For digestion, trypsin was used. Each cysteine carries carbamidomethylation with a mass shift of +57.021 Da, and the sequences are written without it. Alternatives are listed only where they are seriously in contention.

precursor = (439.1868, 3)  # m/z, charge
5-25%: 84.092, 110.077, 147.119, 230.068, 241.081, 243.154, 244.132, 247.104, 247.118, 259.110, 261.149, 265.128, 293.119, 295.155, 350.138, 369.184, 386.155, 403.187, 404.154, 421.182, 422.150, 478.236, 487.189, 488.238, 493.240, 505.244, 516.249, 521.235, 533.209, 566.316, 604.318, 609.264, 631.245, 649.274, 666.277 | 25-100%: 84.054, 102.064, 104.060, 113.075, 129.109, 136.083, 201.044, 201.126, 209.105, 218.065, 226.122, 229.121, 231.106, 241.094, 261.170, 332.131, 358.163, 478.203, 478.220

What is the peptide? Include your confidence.
VEEYEGMGCNK - 0.98

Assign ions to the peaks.
- 201.126: a2+
- 229.121: b2+
- 244.132: y2-NH3+
- 350.138: internal YEG
- 358.163: b3+
- 404.154: y3-NH3+
- 421.182: y3+
- 478.203: y4+
- 666.277: y6+

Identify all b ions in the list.
b2 and b3.